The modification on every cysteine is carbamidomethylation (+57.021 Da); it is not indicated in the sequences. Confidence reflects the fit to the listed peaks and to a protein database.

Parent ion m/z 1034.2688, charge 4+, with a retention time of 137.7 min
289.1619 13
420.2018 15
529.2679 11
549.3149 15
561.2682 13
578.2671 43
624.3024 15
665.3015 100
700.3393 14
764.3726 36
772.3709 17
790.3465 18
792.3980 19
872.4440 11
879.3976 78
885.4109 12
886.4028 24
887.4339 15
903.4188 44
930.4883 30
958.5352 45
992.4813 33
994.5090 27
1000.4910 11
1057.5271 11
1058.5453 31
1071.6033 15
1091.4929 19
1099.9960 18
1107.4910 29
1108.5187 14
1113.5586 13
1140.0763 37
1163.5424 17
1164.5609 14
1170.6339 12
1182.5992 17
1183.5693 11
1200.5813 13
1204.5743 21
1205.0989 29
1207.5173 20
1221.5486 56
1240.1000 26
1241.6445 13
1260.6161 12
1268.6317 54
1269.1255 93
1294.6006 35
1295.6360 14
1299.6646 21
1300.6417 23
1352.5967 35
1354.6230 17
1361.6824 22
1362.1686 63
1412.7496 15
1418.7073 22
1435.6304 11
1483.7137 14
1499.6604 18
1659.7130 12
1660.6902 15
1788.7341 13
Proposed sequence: FQLGDPTLNALEIWGAEYQESNALLLRPSDQDFLNR
ID confidence: fairly confident
Calculated monoisotopic mass: 4133.0494 Da; Intensity explained: 30%; Backbone bonds with an ion: 17 of 35; Precursor neutral mass: 4133.046 Da
Interpreted peaks:
289.1619 13 y(2)
420.2018 15 unassigned
529.2679 11 unassigned
549.3149 15 y(4)
561.2682 13 b(5)
578.2671 43 unassigned
624.3024 15 y(10) 2+
665.3015 100 unassigned
700.3393 14 unassigned
764.3726 36 unassigned
772.3709 17 unassigned
790.3465 18 unassigned
792.3980 19 y(6)
872.4440 11 b(8)
879.3976 78 unassigned
885.4109 12 unassigned
886.4028 24 unassigned
887.4339 15 unassigned
903.4188 44 unassigned
930.4883 30 unassigned
958.5352 45 unassigned
992.4813 33 unassigned
994.5090 27 y(17) 2+
1000.4910 11 unassigned
1057.5271 11 b(10)
1058.5453 31 y(18) 2+
1071.6033 15 unassigned
1091.4929 19 y(9)
1099.9960 18 unassigned
1107.4910 29 unassigned
1108.5187 14 unassigned
1113.5586 13 unassigned
1140.0763 37 y(19) 2+
1163.5424 17 unassigned
1164.5609 14 unassigned
1170.6339 12 b(11)
1182.5992 17 unassigned
1183.5693 11 unassigned
1200.5813 13 unassigned
1204.5743 21 y(20) 2+
1205.0989 29 unassigned
1207.5173 20 unassigned
1221.5486 56 unassigned
1240.1000 26 y(21) 2+
1241.6445 13 unassigned
1260.6161 12 unassigned
1268.6317 54 y(22) 2+
1269.1255 93 y(22) 2+ M+1
1294.6006 35 unassigned
1295.6360 14 unassigned
1299.6646 21 b(12)
1300.6417 23 unassigned
1352.5967 35 unassigned
1354.6230 17 unassigned
1361.6824 22 y(23) 2+
1362.1686 63 unassigned
1412.7496 15 b(13)
1418.7073 22 unassigned
1435.6304 11 unassigned
1483.7137 14 unassigned
1499.6604 18 unassigned
1659.7130 12 unassigned
1660.6902 15 unassigned
1788.7341 13 unassigned
Another precursor seems to contribute: LMSANASDLPLSIECFMNDIDVSGTMNR (3+), giving y(3) 420.20, y(6) 665.30, y(7) 764.37, y(8) 879.40, b(9) 903.42, y(9) 992.48, b(11) 1113.56, y(11) 1221.55, y(12) 1352.60, y(13) 1499.66, y(15) 1788.73

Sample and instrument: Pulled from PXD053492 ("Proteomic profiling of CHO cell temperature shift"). The sample under study is from Cricetulus griseus. The protease here was trypsin. The spectra come from Orbitrap Eclipse, and fragmentation was by HCD.